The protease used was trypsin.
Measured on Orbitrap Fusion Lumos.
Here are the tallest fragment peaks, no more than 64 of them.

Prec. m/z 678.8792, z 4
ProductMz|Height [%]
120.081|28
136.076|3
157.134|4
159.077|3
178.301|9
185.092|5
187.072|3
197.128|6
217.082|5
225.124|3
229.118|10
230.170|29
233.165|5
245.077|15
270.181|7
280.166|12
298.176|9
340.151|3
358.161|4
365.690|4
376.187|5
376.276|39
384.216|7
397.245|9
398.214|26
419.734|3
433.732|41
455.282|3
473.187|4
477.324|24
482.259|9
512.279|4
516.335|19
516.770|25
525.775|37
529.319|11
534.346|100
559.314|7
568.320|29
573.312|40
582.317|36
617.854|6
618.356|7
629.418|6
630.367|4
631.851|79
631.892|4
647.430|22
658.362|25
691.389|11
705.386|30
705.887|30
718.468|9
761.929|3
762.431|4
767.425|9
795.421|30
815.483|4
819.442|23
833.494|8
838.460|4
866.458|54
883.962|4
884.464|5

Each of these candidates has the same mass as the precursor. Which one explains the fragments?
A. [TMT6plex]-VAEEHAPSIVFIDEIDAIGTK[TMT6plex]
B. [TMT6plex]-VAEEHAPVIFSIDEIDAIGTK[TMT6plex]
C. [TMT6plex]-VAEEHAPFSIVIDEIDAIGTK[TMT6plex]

Final answer: A, [TMT6plex]-VAEEHAPSIVFIDEIDAIGTK[TMT6plex].

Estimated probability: 99%
Peak identities: F immonium 120.081, internal-GT 159.077, internal-PS 185.092, internal-DA 187.072, internal-DE-CO 217.082, internal-ID 229.118, tag ion 230.170, internal-DE 245.077, internal-PSI-H2O 280.166, internal-PSI 298.176, internal-IDE-H2O 340.151, internal-IDE 358.161, internal-FID 376.187, y1 376.276, internal-PSIV 397.245, b5^2 398.214, b6^2 433.732, internal-DEID 473.187, y2 477.324, b7^2 482.259, y3-H2O 516.335, b8-H2O^2 516.770, b8^2 525.775, b3 529.319, y3 534.346, b9-H2O^2 573.312, b9^2 582.317, y4-H2O 629.418, a4 630.367, b10^2 631.851, y4 647.430, b4 658.362, b11^2 705.386, b11^2 iso1 705.887, y5 718.468, b12^2 761.929, b12^2 iso1 762.431, a5 767.425, b5 795.421, y6-H2O 815.483, b13^2 819.442, y6 833.494, a6 838.460, b6 866.458, b14^2 883.962, b14^2 iso1 884.464